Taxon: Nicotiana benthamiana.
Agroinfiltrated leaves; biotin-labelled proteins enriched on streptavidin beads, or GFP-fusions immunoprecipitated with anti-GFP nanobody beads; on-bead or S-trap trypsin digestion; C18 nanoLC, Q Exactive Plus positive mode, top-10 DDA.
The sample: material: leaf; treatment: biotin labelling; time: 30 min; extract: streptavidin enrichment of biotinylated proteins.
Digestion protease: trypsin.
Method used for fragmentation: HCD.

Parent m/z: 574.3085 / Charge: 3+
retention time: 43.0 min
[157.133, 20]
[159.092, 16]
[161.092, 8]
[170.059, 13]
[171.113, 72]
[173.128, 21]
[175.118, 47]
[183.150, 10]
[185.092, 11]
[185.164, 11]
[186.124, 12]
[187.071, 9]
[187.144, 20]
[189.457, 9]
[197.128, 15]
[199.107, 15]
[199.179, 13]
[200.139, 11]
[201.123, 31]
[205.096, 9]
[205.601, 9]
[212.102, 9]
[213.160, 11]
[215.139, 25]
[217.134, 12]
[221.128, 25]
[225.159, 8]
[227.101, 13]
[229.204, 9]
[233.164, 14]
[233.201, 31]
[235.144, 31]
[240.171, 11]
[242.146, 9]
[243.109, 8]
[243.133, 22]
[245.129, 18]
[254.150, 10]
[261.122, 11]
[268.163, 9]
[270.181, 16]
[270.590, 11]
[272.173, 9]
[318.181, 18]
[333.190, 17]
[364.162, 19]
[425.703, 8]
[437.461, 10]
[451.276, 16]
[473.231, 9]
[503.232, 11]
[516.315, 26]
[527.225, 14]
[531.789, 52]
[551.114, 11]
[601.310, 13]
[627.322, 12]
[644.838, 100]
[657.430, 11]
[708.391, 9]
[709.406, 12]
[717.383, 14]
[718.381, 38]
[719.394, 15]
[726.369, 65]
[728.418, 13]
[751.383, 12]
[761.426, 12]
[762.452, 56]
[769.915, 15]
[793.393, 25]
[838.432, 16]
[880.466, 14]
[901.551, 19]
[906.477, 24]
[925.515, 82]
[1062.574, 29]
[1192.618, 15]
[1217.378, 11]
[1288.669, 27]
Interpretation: GLVYPEHYFVEVLR, firm
Molecular formula: C83H121N19O21 | Cleavages seen: 8 of 13 | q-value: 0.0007 | Residues the ladder does not order: G1-L2, P5-E6, F9-V10, E11-L13
Fragment annotation: 644.838 is y10²⁺, 925.515 is y7, 171.113 is b2, 726.369 is y11²⁺, 762.452 is y6, 531.789 is y8²⁺, 175.118 is y1, 1062.574 is y8, 1288.669 is y10, 516.315 is y4, 364.162 is internal PEH, 270.181 is b3, 527.225 is internal YPEH